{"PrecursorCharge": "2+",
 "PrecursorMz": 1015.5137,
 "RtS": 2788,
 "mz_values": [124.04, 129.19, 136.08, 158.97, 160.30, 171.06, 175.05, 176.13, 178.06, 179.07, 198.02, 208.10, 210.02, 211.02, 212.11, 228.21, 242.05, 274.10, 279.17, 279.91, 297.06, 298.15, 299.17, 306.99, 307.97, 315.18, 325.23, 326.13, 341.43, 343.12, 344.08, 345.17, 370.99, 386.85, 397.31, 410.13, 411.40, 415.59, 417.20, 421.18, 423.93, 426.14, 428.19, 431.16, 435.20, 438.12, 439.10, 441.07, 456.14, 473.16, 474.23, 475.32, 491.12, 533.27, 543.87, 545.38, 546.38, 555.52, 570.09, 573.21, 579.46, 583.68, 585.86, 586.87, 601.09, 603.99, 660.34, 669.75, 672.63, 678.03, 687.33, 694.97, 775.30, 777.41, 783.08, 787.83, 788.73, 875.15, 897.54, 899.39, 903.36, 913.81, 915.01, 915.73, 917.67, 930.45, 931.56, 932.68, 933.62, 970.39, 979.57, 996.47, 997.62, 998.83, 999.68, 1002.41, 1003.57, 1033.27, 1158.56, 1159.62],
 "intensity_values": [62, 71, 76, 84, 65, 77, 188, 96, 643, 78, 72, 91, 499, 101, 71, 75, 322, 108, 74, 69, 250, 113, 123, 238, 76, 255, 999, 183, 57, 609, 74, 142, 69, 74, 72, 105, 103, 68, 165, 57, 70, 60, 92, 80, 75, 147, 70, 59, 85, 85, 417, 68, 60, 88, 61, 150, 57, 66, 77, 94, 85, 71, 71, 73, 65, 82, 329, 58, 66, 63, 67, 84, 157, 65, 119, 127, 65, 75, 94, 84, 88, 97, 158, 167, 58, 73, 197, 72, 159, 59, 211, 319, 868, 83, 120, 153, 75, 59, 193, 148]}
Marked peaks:
175.05 y1
274.10 y2
345.17 y3
474.23 y4
660.34 y6
775.30 y7
903.36 y8
1002.41 y9
1158.56 y11
787.83 y15^2+
242.05 b2
343.12 b3
456.14 b4
325.23 b3-H2O
438.12 b4-H2O
315.18 a3
428.19 a4
475.32 y4 isotope
1003.57 y9 isotope
1159.62 y11 isotope
Best candidate: [Formyl]-VNTIPGFDGVVKDADEAVR
How sure: strong
Formula: C88H140N24O31
Matched intensity: 34%
Backbone bonds with an ion: 12 of 18
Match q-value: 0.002
From protein: Propionyl-CoA carboxylase alpha chain, mitochondrial (Pcca, A0A8I6A8G9)
Protein positions: 200-218
Organism: Rattus norvegicus
Order taken from the database: V1-N2, P5-D8, G9-V10, A14-D15

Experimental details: Sample origin: Rattus norvegicus. Sample details: strain: Sprague-Dawley; material: brain lysate pull-down; extract: streptavidin pull-down, in-gel tryptic digest. The proteins had been digested by trypsin. Note that the data were acquired on Orbitrap Fusion Lumos with HCD fragmentation. Low-resolution MS/MS; allow 0.5 m/z on fragment masses.